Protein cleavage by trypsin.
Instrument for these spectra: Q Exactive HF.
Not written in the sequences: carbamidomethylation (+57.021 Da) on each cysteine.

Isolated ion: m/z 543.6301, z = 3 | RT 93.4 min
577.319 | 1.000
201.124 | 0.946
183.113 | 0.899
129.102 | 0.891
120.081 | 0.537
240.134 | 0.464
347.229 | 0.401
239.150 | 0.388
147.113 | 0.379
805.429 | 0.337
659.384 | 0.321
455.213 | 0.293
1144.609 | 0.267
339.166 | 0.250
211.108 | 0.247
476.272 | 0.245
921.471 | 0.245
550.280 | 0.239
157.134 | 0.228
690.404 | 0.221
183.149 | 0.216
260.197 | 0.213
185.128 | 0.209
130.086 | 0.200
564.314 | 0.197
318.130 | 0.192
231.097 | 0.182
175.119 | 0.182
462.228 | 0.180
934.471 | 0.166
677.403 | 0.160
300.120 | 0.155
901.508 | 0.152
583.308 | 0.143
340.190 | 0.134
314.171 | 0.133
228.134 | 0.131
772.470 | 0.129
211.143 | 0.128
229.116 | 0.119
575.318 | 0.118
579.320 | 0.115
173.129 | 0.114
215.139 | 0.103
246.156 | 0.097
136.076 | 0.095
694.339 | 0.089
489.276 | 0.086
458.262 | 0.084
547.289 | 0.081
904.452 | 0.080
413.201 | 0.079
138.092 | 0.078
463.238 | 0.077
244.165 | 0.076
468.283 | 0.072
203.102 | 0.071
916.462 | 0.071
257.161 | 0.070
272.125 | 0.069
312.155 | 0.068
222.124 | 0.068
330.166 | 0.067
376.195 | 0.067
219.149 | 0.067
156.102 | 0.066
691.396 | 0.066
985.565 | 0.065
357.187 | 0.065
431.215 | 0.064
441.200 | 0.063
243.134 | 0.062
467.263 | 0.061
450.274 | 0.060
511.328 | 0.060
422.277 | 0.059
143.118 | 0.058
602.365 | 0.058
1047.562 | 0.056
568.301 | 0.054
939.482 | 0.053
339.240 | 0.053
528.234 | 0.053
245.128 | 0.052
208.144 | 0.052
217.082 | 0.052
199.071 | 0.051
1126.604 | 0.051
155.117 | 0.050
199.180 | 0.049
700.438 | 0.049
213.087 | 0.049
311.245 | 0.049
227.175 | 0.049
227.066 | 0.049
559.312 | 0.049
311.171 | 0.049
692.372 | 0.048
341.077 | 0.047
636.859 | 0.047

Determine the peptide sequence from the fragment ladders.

For the precursor at m/z 543.6301 in charge state 3+, the neutral mass is 1627.868 Da.

y series, read from the C-terminus, beginning at water plus a proton (19.018):
y1 147.113: +128.095 = K
y2 260.197: +113.084 = L/I
y3 347.229: +87.032 = S
y4 476.272: +129.043 = E
y5 577.319: +101.047 = T
y6 690.404: +113.085 = L/I
y7 805.429: +115.025 = D
y8 934.471: +129.042 = E
y9 1047.562: +113.091 = L/I
y10 1144.609: +97.047 = P
Last y ion to whole peptide (MH+): 484.27 = a stretch of undetermined residues

In the b series, reading runs from the N-terminus and begins at a proton (1.007):
b2 229.116: +228.109 = a gap consistent with D + L/I, or E + V, or M + P
b? 939.482: +710.366 = a stretch of undetermined residues

Between the cleavages of b 229.116 and y 1144.609, by the precursor mass: 256.16 = a gap consistent with K + Q

Partial sequence: <gap 228.109><gap 256.16>PLEDLTESLK. Leu and Ile weigh the same, so both are written L.

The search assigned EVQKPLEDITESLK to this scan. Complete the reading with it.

EV accounts for the 228.109 gap (calc. 228.111).
QK accounts for the 256.16 gap (calc. 256.154).
Calculated mass 1627.867 Da; observed 1627.868 Da.

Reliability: 0.99
Annotated peaks:
129.102	y1-18
130.086	y1-17
147.113	y1
201.124	a2
211.108	b2-18
229.116	b2
260.197	y2
300.120	int TES-18
312.155	int DIT-18
318.130	int TES
330.166	int DIT
339.166	b3-18
339.240	int KPL
340.190	int PLE
347.229	y3
431.215	int ITES
455.213	int PLED
458.262	y4-18
467.263	b4-18
468.283	int KPLE
476.272	y4
559.312	y5-18
564.314	b5-18
568.301	b10-18^2
577.319	y5
636.859	y11^2
677.403	b6-18
690.404	y6
692.372	y12-17^2
805.429	y7
916.462	y8-18
921.471	b8-18
934.471	y8
939.482	b8
1047.562	y9
1126.604	y10-18
1144.609	y10